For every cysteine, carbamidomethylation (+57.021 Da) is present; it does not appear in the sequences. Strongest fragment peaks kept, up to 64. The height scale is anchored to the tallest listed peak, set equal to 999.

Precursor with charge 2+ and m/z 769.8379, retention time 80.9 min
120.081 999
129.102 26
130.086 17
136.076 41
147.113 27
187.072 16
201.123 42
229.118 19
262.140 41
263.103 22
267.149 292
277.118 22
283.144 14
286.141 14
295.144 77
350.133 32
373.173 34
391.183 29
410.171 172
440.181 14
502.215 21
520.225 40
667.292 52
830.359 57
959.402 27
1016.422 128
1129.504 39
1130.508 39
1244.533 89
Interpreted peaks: 147.11 = y1 | 262.14 = y2 | 391.18 = y3 | 520.23 = y4 | 667.29 = y5 | 830.36 = y6 | 959.40 = y7 | 1016.42 = y8 | 1129.50 = y9 | 1244.53 = y10 | 295.14 = b2 | 410.17 = b3 | 129.10 = y1-18 | 130.09 = y1-17 | 373.17 = y3-18 | 502.22 = y4-18 | 267.15 = a2 | 187.07 = int. GE | 201.12 = int. DL-28 | 229.12 = int. DL | 263.10 = int. FD | 277.12 = int. FE | 286.14 = int. DLG | 350.13 = int. GEY | 440.18 = int. EYF | 120.08 = immonium F | 136.08 = immonium Y | 1130.51 = y9 13C
Top candidate: FFDLGEYFEEDK - secure
Mods: none
Calculated mass: 1537.6613 Da
Precursor mass error: -0.0 ppm
Intensity explained: 99%
Backbone bonds with an ion: 10 of 11
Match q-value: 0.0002
Measured neutral mass: 1537.661 Da
Order not shown by the fragments: none

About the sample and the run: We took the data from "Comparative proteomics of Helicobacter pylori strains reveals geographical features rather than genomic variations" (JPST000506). Experimental condition: organism: Helicobacter pylori. The protease used was trypsin.